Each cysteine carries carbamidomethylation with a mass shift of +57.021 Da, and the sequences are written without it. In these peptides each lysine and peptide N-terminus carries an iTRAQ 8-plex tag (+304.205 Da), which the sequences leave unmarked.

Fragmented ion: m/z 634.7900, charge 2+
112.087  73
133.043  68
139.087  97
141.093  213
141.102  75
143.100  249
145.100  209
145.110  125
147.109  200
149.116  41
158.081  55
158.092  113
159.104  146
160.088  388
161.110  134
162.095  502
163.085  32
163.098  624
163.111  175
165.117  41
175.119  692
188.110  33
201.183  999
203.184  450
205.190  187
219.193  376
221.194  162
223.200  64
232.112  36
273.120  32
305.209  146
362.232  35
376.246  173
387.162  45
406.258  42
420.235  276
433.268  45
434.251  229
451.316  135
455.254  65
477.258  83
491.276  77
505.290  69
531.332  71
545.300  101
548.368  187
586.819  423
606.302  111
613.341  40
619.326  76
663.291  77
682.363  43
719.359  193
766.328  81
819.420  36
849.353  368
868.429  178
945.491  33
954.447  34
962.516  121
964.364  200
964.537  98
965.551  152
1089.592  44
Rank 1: N[Deamidated]GECVNDR - firm
Mods: deamidation on N1
Theoretical neutral mass: 1267.5770 Da
Precursor mass error: -9.1 ppm
Bond coverage: 5 of 7
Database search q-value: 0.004
Neutral mass: 1267.565 Da
Order not shown by the fragments: V5-D7
Peaks accounted for: [(112.087, "immonium R-NH3"), (133.043, "immonium C(cam)"), (158.092, "y1-NH3+"), (175.119, "y1+"), (273.120, "y2-NH3+"), (305.209, "tag ion"), (387.162, "y3-NH3+"), (420.235, "b1+"), (477.258, "b2+"), (606.302, "b3+"), (663.291, "y5+"), (766.328, "b4+"), (849.353, "y7+")]

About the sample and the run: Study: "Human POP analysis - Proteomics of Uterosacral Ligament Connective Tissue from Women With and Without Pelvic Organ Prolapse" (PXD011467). The analysed material came from Homo sapiens. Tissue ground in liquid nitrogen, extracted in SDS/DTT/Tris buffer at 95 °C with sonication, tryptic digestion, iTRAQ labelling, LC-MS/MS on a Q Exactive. Experimental condition: material: uterosacral ligament connective tissue. Proteins were digested with trypsin. The measurements were made on Q Exactive.